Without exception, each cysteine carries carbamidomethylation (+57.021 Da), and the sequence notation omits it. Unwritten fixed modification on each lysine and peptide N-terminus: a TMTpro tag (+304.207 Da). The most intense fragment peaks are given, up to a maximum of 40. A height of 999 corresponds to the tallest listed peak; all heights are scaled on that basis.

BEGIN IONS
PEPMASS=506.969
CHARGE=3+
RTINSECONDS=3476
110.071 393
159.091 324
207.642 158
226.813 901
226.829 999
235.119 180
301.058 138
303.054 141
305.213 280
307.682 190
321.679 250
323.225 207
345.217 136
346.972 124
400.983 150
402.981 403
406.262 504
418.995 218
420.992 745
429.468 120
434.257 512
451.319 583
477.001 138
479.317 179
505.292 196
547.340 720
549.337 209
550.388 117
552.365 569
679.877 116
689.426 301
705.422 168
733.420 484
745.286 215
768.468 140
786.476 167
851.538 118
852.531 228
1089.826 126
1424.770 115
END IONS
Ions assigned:
- y1, 451.32
- y2, 552.37
- y3, 689.43
- y3^2+, 345.22
- y4, 786.48
- b1, 434.26
- b2, 547.34
- b3, 733.42
- y4-18, 768.47
- a1, 406.26
- a3, 705.42
- internal PH, 235.12
- immonium H, 110.07
- immonium W, 159.09
- tag ion, 305.21
First choice: Q[Deamidated]LWPHTK - near certain, 99%
PTMs: deamidation on Q1 | Molecular formula: C59[13C]14H113N13[15N]4O17 | Bonds covered: 6 of 6 | Neutral mass: 1517.885 Da | Order not fixed by the main ion series: none

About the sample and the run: Enzymatic digestion was performed using trypsin. Run on Orbitrap Fusion Lumos.